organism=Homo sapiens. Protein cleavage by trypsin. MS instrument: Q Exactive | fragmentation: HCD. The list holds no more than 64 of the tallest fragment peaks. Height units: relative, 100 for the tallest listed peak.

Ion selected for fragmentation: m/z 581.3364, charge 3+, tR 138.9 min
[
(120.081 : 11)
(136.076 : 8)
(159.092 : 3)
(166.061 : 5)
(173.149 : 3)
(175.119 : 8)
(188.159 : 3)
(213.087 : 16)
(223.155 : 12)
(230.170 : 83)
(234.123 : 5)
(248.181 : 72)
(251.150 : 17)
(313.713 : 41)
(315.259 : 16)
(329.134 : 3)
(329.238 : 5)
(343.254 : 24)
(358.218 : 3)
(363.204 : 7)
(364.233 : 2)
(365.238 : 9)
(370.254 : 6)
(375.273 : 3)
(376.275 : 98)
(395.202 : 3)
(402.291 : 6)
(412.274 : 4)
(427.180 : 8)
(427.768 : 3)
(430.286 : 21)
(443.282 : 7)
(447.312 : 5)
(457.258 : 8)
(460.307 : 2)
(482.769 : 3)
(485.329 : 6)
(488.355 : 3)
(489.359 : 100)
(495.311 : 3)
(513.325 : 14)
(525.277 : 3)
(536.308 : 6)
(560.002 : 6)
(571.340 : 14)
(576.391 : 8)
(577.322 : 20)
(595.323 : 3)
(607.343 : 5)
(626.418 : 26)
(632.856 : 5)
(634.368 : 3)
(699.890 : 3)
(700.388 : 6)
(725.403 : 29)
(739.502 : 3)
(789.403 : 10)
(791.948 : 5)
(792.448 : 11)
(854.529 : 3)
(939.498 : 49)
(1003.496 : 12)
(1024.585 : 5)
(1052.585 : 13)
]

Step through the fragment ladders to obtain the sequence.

Precursor m/z = 581.3364, charge = 3+, neutral mass = 1740.987 Da.

With water plus a proton (19.018) as the starting point, the y ladder from the C-terminus reads:
y1 376.275: +357.257 = K(+229.16)
y2 489.359: +113.084 = L/I
y3 626.418: +137.059 = H
y4 739.502: +113.084 = L/I
y5 854.529: +115.027 = D
From the end of the y ladder to the whole peptide (MH+): 887.47 = a stretch that the mass alone does not identify

b ladder, read from the N-terminal end, beginning with a proton (1.007):
b1 343.254: +342.247 = L/I with the terminal +229.16
b2 430.286: +87.032 = S
b3 577.322: +147.036 = M(+15.99)
b5 789.403: +212.081 = possibly D + P (order not shown)
b7 1003.496: +214.093 = possibly D + V (order not shown)

Given the precursor mass, the b ion at 789.403 and the y ion at 854.529 break bonds that are 99.07 apart: V

Together the steps give (tmt)-LSM(ox)(212.081 Da)VDLHLK(tmt), with each open stretch written as its mass. L stands for leucine or isoleucine, which have the same mass.

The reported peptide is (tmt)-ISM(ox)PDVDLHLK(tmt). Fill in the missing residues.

The gap of 212.081 is PD, calculated 212.080.
The whole peptide comes to 1740.985 Da, against 1740.987 measured.

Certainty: 99%
Peak annotations:
internal-PD 213.087
internal-LH-CO 223.155
whole tag 230.170
internal-LH 251.150
y(3)++ 313.713
a(1)+ 315.259
b(1)+ 343.254
internal-LHL 364.233
y(4)++ 370.254
y(1)+ 376.275
a(2)+ 402.291
b(2)-H2O+ 412.274
internal-PDVD 427.180
y(5)++ 427.768
b(2)+ 430.286
y(2)+ 489.359
b(3)-CH4SO+ 513.325
parent-CH4SO+++ 560.002
b(3)+ 577.322
y(3)+ 626.418
b(5)-CH4SO+ 725.403
y(4)+ 739.502
b(5)+ 789.403
y(5)+ 854.529
b(7)-CH4SO+ 939.498
b(7)+ 1003.496
b(8)-CH4SO+ 1052.585